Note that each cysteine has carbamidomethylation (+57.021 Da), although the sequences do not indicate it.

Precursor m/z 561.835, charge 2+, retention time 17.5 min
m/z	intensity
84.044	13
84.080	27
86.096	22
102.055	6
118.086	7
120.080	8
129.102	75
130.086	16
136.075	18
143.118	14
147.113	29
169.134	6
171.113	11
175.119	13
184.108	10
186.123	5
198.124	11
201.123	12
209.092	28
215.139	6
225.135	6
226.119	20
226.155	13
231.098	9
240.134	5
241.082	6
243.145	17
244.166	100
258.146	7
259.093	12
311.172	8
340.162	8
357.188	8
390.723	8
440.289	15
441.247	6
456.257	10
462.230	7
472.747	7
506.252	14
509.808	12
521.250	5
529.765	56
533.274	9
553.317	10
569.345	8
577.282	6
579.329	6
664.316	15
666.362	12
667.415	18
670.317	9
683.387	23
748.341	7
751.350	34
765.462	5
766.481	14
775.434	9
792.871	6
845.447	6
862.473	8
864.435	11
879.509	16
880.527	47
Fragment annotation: y1 (147.113) | y2 (244.166) | y4 (440.289) | y6 (667.415) | y7 (766.481) | y8 (880.527) | b2 (243.145) | b3 (357.188) | b4 (456.257) | b5 (569.345) | b6 (683.387) | b7²⁺ (390.723) | b8 (879.509) | y1-H2O (129.102) | y1-NH3 (130.086) | y2-H2O (226.155) | b2-H2O (225.135) | b2-NH3 (226.119) | b3-NH3 (340.162) | b6-NH3 (666.362) | b8-NH3 (862.473) | precursor-NH3²⁺ (553.317) | int(NPV) (311.172) | int(NVIN) (441.247) | imm. K-NH3 (84.080) | imm. L/I (86.096)
Possible peptides: {"NKNVINPVPK": "99%"}
Modified residues: none; Formula: C50H87N15O14; Calculated monoisotopic mass: 1121.6557 Da; Explained intensity: 56%; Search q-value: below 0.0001; Source protein: RCK N-terminal domain-containing protein (KIW84_063574, A0A9D4W978); Protein positions: 815-824; Protein's organism: Pisum sativum; Neutral mass: 1121.655 Da; Residues whose order the peaks leave open: N1-K2

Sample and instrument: The sample under study is from Lathyrus oleraceus. Sample details: material: chloroplast membrane fraction; extract: sucrose gradient membrane fraction, in-gel tryptic digest. Proteolysis: trypsin. What were the spectra measured on? Orbitrap Eclipse.